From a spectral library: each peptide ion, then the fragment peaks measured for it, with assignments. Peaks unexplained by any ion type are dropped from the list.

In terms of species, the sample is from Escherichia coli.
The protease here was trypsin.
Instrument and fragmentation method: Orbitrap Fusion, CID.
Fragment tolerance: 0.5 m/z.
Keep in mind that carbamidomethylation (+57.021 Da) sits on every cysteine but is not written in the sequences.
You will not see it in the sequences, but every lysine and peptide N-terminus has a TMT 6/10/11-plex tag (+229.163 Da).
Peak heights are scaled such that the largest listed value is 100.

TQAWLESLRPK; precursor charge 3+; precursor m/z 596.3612
Masse 473.2, Int. 100 = y2 / Masse 706.4, Int. 75 = b10++ / Masse 958.5, Int. 74 = y6 or b6 / Masse 230.0, Int. 71 = b2++ / Masse 376.1, Int. 54 = y1 /
Masse 415.1, Int. 51 = b5++ or y5++ / Masse 728.9, Int. 39 = y10++ / Masse 530.3, Int. 36 = b3 / Masse 742.4, Int. 28 = y4
Conf.: very high, 99%

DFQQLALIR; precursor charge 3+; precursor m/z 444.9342
Masse 431.3, Int. 100 = b5++ / Masse 472.3, Int. 71 = y4 / Masse 401.2, Int. 53 = y3 / Masse 374.6, Int. 42 = b4++ / Masse 466.7, Int. 30 = b6++ /
Masse 585.4, Int. 29 = y5 / Masse 748.3, Int. 20 = b4 / Masse 288.1, Int. 17 = y2 / Masse 402.3, Int. 15 = y3 13C / Masse 713.4, Int. 12 = y6 /
Masse 620.3, Int. 10 = b3 / Masse 473.3, Int. 8 = y4 13C / Masse 603.2, Int. 7 = b3-NH3 / Masse 357.2, Int. 7 = y6++ / Masse 579.8, Int. 7 = b8++ /
Masse 749.5, Int. 6 = b4 13C
Conf.: very high, 99%